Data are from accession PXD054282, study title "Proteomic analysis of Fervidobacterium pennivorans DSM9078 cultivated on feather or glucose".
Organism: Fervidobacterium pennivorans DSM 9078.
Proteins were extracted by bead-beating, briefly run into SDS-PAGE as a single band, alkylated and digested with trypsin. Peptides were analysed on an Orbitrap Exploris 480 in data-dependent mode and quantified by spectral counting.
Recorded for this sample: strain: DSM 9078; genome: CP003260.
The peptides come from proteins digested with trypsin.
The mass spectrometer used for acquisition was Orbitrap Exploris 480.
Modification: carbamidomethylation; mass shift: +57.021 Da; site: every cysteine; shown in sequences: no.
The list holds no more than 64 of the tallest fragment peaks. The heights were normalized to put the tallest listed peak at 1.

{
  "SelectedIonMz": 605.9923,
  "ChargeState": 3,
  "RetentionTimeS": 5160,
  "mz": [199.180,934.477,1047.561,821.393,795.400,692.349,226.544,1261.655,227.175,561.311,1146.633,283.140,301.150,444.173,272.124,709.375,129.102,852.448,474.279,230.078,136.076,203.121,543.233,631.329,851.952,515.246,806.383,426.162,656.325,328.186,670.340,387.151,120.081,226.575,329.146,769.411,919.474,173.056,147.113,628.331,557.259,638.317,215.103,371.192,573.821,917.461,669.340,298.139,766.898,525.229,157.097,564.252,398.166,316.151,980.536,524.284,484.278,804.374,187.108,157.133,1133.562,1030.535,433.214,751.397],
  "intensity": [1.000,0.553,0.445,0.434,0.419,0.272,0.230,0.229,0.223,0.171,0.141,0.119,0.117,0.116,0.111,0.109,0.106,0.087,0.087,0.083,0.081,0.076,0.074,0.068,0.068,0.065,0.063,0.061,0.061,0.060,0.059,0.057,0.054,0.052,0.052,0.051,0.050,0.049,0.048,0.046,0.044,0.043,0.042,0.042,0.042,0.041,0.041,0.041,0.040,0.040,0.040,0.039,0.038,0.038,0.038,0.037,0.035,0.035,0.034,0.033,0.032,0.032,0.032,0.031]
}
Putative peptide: LLGDGVDVLLEMSGNRK (0.99)
Mods: none
Bond coverage: 13 of 16
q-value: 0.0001
Protein: Theronine dehydrogenase-like Zn-dependent dehydrogenase (Ferpe_1637, H9UDV2)
Protein positions: 239-255
Precursor neutral mass: 1814.955 Da
Residues the ladder does not order: G5-V6, G14-R16
Fragment assignments:
| m/z | ion |
|---|---|
| 199.180 | a2 |
| 934.477 | y8 |
| 1047.561 | y9 |
| 821.393 | y7 |
| 795.400 | y15^2+ |
| 692.349 | y6 |
| 1261.655 | y11 |
| 227.175 | b2 |
| 561.311 | y5 |
| 1146.633 | y10 |
| 272.124 | int DGV |
| 709.375 | y13^2+ |
| 129.102 | y1-18 |
| 852.448 | y16^2+ isotope |
| 474.279 | y4 |
| 230.078 | int GDG |
| 631.329 | y11^2+ |
| 851.952 | y16^2+ |
| 328.186 | int DVL |
| 670.340 | b7 |
| 387.151 | int DGVD |
| 329.146 | int GDGV |
| 769.411 | b8 |
| 173.056 | int GD |
| 147.113 | y1 |
| 215.103 | int VD |
| 371.192 | int GVDV |
| 573.821 | y10^2+ |
| 766.898 | y14^2+ |
| 157.097 | int GV |
| 524.284 | y9^2+ |
| 804.374 | y7-17 |
| 187.108 | int VD-28 |
| 1030.535 | y9-17 |
| 751.397 | b8-18 |